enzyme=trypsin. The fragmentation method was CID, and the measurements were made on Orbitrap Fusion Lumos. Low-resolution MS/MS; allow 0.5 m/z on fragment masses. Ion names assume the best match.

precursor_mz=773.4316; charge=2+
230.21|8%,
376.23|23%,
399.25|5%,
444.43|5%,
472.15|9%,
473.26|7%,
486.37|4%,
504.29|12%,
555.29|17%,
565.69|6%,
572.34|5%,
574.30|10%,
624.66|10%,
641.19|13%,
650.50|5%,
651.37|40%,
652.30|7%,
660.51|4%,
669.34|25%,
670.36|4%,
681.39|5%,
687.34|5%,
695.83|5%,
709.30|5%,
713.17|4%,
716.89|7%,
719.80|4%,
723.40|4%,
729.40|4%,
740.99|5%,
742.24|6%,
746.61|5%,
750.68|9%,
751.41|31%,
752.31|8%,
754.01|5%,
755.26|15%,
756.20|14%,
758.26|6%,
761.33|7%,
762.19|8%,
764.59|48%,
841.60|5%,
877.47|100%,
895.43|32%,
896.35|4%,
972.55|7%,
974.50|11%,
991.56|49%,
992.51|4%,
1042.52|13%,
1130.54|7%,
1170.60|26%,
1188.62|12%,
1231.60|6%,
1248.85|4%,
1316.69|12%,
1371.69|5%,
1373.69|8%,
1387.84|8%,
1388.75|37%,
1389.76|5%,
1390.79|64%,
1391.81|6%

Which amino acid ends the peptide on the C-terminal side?
K, that is, lysine.

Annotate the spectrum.
y1: 376.23
b4: 399.25
y2-H2O: 486.37
y2: 504.29
b5: 555.29
y7 2+: 574.30
y8 2+: 624.66
y3: 651.37
b6: 669.34
b6 M+1: 670.36
y9 2+: 681.39
y10 2+: 716.89
precursor-H2O 2+: 764.59
y5: 877.47
b8: 895.43
b8 M+1: 896.35
y6-NH3: 974.50
y6: 991.56
y6 M+1: 992.51
b9: 1042.52
y7-NH3: 1130.54
b10: 1170.60
y8-NH3: 1231.60

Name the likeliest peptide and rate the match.
#1 (+42.01)-AALTRNPEFQK(+229.16) (prob. 99%)